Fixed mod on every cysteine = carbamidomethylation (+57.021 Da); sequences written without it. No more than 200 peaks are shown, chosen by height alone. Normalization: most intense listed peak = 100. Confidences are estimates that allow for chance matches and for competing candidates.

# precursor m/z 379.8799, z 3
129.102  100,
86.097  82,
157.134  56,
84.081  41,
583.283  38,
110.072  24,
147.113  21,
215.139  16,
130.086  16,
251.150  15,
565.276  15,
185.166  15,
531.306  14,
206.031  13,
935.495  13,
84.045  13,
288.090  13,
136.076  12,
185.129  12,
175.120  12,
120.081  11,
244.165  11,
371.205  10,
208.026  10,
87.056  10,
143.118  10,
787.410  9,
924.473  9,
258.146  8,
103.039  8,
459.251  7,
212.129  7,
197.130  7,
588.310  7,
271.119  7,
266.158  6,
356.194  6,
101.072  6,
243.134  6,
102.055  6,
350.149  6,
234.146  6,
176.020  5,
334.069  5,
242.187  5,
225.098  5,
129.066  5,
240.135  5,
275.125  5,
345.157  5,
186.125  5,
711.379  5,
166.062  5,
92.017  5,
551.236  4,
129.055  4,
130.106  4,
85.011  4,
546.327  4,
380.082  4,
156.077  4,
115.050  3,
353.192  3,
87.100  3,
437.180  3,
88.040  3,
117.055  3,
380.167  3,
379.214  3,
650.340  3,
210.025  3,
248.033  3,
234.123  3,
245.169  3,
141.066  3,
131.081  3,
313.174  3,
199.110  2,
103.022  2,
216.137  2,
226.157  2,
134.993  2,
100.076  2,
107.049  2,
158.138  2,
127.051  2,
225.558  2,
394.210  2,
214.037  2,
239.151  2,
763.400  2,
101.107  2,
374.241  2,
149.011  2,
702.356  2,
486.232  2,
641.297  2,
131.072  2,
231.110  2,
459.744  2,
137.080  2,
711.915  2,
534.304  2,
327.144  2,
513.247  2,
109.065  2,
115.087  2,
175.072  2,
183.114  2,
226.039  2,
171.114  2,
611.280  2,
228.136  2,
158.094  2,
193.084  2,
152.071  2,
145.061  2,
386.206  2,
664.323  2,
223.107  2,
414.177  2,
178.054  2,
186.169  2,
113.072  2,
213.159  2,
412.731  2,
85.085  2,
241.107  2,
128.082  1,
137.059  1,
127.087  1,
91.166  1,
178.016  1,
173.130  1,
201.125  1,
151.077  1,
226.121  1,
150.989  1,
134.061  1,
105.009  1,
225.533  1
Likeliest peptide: ALEIKPDHSK, 99%
Modifications: none; Formula: C50H84N14O16; Monoisotopic mass: 1136.6190 Da; Matched intensity: 52%; Bond coverage: 8 of 9; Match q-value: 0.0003; Protein: Protein TOM71 (TOM71, P38825); Protein positions: 187-196; Organism: Saccharomyces cerevisiae; Measured neutral mass: 1136.618 Da; Residues whose order the peaks leave open: A1-L2
Annotated peaks:
- 84.045: Imm-E-H2O
- 84.081: Imm-K-NH3
- 85.085: Imm-K-NH3 iso1
- 86.097: Imm-L/I
- 87.100: Imm-L/I iso1
- 88.040: Imm-D
- 101.107: Imm-K
- 102.055: Imm-E
- 109.065: y2-NH3++
- 110.072: Imm-H
- 129.102: y1-H2O+
- 130.086: y1-NH3+
- 130.106: y1-H2O+ iso1
- 147.113: y1+
- 157.134: a2+
- 158.138: a2+ iso1
- 185.129: b2+
- 216.137: y2-H2O+
- 234.146: y2+
- 350.149: int PDH
- 353.192: y3-H2O+
- 356.194: y6++
- 371.205: y3+
- 412.731: y7++
- 437.180: int PDHS
- 486.232: y4+
- 565.276: y5-H2O+
- 583.283: y5+
- 711.379: y6+
- 935.495: y8-H2O+

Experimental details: Species listed for the study: Chlamydomonas reinhardtii and Saccharomyces cerevisiae. The study asks how the ER membrane protein Ema19 affects the fate of mitochondrial precursor proteins that fail to be imported in yeast. Sample details: material: cell lysate; medium: full medium with 2% glucose; extract: GFP-Trap co-immunoprecipitation, on-bead tryptic digest. Digestion was done with trypsin. Instrument for these spectra: Q Exactive HF. Fragment peaks have been charge-reduced to 1+ wherever their charge could be determined.